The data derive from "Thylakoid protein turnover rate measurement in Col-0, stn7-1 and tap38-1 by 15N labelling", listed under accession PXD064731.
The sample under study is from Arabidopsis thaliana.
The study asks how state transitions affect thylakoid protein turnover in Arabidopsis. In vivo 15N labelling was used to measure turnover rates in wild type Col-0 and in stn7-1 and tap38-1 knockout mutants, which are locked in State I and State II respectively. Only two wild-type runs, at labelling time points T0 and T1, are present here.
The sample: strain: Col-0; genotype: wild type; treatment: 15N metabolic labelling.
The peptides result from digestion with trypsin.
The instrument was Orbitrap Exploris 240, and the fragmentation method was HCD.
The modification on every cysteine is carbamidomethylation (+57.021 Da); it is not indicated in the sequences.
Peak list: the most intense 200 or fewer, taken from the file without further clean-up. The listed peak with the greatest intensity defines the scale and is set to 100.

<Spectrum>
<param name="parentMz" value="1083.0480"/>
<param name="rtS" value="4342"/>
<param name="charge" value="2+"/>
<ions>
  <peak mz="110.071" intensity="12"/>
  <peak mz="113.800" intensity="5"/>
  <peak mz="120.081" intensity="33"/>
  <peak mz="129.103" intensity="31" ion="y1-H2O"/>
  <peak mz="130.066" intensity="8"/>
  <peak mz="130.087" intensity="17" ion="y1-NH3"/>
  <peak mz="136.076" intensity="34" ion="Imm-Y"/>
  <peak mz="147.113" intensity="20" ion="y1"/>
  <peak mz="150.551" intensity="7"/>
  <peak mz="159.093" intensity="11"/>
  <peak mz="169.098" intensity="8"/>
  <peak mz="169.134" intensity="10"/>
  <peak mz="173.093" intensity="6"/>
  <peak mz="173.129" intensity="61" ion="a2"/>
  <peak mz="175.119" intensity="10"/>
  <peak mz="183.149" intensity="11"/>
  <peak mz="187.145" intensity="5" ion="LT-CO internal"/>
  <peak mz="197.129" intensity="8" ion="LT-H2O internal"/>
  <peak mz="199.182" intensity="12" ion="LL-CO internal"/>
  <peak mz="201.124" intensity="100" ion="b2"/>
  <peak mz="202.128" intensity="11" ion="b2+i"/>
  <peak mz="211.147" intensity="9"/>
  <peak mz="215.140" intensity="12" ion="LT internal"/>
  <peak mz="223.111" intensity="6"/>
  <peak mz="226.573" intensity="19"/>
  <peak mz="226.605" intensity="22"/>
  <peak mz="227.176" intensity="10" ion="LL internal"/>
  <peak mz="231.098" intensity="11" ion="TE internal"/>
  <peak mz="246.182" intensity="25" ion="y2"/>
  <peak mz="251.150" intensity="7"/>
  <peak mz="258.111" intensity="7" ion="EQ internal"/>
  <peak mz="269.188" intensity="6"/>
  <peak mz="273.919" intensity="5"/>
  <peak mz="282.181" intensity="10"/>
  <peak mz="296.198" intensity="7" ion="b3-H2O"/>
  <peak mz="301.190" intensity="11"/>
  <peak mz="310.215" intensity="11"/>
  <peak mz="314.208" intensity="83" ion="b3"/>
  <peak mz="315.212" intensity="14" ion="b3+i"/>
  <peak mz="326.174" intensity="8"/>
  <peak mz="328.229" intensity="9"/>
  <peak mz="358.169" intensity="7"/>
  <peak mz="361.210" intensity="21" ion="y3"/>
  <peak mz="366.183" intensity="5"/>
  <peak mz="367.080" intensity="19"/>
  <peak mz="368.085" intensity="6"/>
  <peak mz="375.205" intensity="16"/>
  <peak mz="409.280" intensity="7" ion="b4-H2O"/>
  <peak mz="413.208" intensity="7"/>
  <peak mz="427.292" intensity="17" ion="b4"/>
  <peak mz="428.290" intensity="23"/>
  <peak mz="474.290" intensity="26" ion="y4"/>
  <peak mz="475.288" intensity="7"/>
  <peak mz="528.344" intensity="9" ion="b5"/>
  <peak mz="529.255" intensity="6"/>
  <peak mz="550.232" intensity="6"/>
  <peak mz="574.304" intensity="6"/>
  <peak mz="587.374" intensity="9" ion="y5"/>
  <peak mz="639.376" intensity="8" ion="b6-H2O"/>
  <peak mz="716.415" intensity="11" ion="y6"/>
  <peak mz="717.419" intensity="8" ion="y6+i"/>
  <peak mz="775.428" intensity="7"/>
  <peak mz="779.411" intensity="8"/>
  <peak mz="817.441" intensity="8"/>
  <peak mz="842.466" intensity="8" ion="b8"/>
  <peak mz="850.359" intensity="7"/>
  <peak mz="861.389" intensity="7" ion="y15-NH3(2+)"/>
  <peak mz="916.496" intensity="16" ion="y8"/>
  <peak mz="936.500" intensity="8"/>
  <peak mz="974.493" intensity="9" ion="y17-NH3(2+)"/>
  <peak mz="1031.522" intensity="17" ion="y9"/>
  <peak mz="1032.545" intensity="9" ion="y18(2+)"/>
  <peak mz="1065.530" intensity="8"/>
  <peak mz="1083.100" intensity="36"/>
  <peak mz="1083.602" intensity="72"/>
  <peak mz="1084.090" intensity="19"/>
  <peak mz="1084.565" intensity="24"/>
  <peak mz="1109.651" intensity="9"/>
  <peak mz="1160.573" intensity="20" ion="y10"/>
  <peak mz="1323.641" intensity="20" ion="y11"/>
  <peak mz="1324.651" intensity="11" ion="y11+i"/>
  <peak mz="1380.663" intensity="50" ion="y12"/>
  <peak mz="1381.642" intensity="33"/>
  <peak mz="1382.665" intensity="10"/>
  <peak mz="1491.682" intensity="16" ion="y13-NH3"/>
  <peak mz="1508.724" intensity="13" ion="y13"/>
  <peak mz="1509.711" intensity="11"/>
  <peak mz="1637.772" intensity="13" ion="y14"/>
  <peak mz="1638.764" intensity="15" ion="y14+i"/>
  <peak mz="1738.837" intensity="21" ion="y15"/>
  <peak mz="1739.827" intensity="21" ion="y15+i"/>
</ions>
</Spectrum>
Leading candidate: TVLLTEQGYEDAEEILDVK, confident
PTMs: none | Formula: C95H153N21O36 | Precursor error: +1.3 ppm | Explained intensity: 58% | Cleavages seen: 17 of 18 | Precursor neutral mass: 2164.081 Da | Order not shown by the fragments: A12-E13